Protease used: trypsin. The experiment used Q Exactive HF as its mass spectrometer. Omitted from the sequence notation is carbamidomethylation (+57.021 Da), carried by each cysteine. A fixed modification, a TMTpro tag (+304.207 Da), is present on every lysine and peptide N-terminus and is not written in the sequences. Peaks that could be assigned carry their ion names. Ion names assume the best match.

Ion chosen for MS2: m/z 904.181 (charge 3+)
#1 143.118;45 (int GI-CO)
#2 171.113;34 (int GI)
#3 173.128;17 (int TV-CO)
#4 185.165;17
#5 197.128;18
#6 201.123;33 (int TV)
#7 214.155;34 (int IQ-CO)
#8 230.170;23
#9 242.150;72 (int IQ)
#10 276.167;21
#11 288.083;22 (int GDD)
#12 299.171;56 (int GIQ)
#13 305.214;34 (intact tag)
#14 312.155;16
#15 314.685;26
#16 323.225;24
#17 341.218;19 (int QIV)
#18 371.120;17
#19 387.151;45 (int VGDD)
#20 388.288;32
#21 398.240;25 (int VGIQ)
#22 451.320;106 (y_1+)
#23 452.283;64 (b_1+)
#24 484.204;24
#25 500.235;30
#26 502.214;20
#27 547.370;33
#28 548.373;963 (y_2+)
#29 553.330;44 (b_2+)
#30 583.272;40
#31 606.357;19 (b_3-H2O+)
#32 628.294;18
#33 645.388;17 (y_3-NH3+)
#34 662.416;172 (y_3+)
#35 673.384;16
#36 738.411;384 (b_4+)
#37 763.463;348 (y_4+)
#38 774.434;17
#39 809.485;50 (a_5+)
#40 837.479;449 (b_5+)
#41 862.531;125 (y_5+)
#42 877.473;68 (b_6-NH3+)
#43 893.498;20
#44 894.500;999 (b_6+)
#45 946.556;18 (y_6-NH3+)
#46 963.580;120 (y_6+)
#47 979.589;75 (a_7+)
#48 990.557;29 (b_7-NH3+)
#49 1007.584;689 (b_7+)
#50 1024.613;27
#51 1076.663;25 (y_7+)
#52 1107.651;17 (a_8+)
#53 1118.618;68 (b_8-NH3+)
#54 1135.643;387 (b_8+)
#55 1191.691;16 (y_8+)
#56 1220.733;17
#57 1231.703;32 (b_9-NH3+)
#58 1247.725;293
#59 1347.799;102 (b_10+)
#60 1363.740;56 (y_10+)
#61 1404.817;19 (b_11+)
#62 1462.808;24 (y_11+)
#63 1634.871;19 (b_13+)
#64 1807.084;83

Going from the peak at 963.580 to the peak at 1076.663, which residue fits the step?
A difference of 113.083 is observed; it matches leucine or isoleucine (L/I), residue mass 113.084.

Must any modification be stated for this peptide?
Nope.

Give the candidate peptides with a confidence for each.
FTANVGIQIVGDDLTVTNPK (very high, 99%)